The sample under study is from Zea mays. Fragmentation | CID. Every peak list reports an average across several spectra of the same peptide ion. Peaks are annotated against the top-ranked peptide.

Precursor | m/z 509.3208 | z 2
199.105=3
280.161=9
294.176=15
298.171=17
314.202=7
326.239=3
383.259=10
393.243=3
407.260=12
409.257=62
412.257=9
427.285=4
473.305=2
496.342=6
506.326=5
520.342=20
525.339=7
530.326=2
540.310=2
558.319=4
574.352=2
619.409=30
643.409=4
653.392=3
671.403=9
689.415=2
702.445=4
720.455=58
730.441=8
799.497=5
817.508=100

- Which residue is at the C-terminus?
  Lysine [K].

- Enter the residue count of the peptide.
  9 amino acid residues.

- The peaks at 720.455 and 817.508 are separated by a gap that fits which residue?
  With a residue mass of 97.053, proline (P) matches the gap of 97.053.

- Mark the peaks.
  y2 +FK 294.176, y3 +I 407.260, y4 +L 520.342, y5 +V 619.409, y6 +T 720.455, y7 +P 817.508, y7++ 409.257, b3 +SIP 298.171, y6-H2O 702.445, y7-H2O 799.497, b3-H2O 280.161, int(PT) 199.105, int(TVL) 314.202, int(VLI) 326.239, int(TVLI) 427.285, int(VLIF) 473.305, int(PTVLIF) 671.403

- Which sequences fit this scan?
  SIPTVLIFK, almost certain, 99%

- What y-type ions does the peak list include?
  y2, y3, y4, y5, y6 and y7.